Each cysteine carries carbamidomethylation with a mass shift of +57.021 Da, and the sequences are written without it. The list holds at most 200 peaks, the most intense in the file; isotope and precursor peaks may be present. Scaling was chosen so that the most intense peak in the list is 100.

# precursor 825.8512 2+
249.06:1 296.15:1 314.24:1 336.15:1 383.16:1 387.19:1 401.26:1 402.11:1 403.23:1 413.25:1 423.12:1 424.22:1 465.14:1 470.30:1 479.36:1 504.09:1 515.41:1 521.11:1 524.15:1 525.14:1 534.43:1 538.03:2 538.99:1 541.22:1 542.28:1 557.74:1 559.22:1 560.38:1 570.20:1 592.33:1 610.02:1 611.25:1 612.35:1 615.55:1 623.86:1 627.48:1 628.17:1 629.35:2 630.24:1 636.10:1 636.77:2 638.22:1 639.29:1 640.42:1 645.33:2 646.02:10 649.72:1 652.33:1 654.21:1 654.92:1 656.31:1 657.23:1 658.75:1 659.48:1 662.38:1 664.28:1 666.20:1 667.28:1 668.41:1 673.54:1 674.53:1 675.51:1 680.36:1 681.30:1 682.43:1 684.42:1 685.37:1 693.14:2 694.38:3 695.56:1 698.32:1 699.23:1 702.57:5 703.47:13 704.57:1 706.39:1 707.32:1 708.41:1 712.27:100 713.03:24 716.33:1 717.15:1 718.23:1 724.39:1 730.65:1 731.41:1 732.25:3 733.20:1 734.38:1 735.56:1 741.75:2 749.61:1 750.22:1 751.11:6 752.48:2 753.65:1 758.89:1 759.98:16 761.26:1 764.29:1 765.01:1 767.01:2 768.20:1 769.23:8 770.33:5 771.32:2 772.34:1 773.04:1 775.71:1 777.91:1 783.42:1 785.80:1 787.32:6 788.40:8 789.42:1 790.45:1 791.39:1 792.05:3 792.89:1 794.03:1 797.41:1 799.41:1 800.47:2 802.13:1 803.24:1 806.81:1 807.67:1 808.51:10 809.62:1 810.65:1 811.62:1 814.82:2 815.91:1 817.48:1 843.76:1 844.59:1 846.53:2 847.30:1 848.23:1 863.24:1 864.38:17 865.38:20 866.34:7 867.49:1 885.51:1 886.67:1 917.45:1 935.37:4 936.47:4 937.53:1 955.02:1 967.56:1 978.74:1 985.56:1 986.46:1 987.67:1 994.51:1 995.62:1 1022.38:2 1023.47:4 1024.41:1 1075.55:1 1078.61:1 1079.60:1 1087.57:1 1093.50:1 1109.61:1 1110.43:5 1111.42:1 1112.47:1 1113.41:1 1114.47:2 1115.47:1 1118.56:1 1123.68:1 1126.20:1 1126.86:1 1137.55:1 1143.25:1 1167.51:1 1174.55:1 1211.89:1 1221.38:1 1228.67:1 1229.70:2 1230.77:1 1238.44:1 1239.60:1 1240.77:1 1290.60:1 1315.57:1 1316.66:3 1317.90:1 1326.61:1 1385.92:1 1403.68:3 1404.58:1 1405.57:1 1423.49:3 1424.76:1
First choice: DLPSESSAPTKDSSDD - 99%
Elemental formula: C65H103N17O33
Theoretical neutral mass: 1649.6904 Da
Mass error: -1.6 ppm
Intensity explained: 34%
Source protein: PDZ domain-containing protein 8 (Pdzd8, B9EJ80)
Residues: 653-668
Organism: Mus musculus
Peptide ends: one end was not made by the enzyme
Stretches of unproven order: D1-L2, P3-S6, P9-D16
Fragment matches: y14++ 712.27, b8-H2O 769.23, b8-H2O iso1 770.33, b8 787.32, y8 864.38, y9 935.37, y10 1022.38

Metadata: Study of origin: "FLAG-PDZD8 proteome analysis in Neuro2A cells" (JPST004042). The sample was prepared from Mus musculus. Sample conditions: strain: Neuro2A; material: cells; extract: anti-FLAG immunoprecipitate, SDS-PAGE separated. Digest: trypsin. Acquired on LTQ Orbitrap. Fragment tolerance: 0.5 m/z.